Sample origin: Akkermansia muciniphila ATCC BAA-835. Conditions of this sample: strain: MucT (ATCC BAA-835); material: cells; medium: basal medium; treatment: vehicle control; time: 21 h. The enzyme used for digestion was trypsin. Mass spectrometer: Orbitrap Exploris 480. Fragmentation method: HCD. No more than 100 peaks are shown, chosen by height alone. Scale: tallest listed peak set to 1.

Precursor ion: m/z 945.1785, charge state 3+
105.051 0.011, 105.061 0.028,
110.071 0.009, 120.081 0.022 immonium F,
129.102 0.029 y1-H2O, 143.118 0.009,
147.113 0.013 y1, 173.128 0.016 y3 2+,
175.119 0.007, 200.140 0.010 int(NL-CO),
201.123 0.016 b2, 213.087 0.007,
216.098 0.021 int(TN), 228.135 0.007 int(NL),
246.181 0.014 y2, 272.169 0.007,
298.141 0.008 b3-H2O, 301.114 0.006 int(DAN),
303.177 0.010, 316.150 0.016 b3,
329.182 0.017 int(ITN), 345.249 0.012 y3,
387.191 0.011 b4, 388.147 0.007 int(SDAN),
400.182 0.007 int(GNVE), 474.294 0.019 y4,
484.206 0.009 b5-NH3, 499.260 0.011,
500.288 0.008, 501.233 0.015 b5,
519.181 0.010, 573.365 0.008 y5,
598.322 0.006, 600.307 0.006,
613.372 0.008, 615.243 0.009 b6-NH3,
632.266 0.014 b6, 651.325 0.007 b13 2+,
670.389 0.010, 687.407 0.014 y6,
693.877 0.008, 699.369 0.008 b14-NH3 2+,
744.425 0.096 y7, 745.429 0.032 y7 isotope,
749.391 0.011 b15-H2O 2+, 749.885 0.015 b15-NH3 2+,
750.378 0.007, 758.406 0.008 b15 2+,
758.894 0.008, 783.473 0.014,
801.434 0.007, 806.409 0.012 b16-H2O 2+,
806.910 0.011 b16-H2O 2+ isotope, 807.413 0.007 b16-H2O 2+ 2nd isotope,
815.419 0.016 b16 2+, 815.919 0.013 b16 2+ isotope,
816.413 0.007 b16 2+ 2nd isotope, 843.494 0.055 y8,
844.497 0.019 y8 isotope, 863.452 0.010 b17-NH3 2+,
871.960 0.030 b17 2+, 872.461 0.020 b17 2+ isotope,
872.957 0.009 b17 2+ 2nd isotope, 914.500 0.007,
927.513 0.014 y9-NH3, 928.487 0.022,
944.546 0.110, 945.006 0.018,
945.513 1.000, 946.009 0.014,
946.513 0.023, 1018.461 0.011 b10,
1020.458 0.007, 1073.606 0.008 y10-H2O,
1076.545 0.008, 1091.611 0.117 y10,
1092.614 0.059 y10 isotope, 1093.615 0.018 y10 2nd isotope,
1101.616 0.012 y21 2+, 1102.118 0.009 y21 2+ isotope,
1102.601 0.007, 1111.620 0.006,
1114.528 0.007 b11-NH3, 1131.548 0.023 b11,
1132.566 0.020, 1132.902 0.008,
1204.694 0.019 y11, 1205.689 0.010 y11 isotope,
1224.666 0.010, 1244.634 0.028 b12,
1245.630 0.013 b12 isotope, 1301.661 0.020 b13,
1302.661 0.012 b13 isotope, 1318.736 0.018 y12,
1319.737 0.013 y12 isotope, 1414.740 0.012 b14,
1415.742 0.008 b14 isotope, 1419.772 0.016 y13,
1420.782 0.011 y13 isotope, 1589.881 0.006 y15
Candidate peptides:
1. ISDANMSGNKLLGITNLFTVGNVEVVK - secure, 99%
PTMs: none; Chemical formula: C124H209N33O40S; Error: +2.9 ppm; Share of listed intensity explained: 45%; Backbone bonds with an ion: 21 of 26; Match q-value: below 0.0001; Precursor neutral mass: 2832.514 Da; Order not fixed by the main ion series: I1-S2, S7-K10, F18-T19